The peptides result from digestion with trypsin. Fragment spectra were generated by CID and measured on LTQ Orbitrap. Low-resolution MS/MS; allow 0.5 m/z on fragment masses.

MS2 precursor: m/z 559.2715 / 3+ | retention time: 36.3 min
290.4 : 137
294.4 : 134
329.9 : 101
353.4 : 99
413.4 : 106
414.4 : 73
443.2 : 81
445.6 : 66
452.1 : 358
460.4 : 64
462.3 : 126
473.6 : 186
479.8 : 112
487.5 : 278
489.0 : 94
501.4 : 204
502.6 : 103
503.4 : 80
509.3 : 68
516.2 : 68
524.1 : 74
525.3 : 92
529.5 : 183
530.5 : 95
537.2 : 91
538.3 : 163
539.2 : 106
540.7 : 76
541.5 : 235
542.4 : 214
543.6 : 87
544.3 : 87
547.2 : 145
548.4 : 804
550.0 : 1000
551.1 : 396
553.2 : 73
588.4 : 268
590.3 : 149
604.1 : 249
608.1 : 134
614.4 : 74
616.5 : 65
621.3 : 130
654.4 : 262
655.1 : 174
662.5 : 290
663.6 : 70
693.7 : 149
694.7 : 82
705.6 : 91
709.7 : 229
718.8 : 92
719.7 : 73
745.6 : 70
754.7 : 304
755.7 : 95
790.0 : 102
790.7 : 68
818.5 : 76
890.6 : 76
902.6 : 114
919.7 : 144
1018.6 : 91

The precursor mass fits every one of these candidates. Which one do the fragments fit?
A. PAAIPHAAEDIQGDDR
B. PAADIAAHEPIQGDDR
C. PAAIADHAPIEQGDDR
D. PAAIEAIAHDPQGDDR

The answer is PAAIPHAAEDIQGDDR, option A.

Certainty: 99%
Fragment assignments:
b6^2 294.4
b7^2 329.9
b4 353.4
y4 462.3
y13^3 479.8
b10^2 487.5
y5 590.3
b12^2 608.1
y12^2 662.5
b14^2 693.7
y13^2 718.8
y14^2 754.7
y15^2 790.0
y7 818.5
y9 1018.6